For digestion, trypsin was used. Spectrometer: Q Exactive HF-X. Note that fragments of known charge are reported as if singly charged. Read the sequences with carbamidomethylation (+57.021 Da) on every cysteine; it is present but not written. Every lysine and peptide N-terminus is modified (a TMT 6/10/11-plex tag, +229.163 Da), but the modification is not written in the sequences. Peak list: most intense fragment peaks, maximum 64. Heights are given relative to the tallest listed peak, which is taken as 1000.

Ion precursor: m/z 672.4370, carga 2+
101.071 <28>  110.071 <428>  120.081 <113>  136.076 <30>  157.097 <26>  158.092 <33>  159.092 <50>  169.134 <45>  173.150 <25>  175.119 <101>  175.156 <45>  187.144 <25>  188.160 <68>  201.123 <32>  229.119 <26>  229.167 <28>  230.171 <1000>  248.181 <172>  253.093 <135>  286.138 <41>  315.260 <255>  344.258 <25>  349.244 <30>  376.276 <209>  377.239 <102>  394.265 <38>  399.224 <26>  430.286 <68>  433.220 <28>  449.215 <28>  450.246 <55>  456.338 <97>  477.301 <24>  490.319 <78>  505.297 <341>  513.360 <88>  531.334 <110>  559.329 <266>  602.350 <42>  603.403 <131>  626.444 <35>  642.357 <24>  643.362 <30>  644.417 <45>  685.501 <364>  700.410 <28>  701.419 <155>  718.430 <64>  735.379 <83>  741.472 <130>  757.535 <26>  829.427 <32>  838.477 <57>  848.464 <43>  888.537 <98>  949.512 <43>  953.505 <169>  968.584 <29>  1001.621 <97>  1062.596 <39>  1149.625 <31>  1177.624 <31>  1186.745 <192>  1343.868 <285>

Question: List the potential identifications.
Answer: IIGIDLNK
Assignment confidence: 0.98

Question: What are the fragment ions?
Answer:
* 376.276 = y1
* 490.319 = y2
* 603.403 = y3
* 718.430 = y4
* 888.537 = y6
* 1001.621 = y7
* 456.338 = b2
* 513.360 = b3
* 626.444 = b4
* 741.472 = b5
* 315.260 = a1
* 1343.868 = parent
* 286.138 = int GID
* 399.224 = int IGID
* 230.171 = intact tag

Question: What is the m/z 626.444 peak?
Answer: m/z 626.444, ion b4, the first 4 residues (IIGI), charge 1+.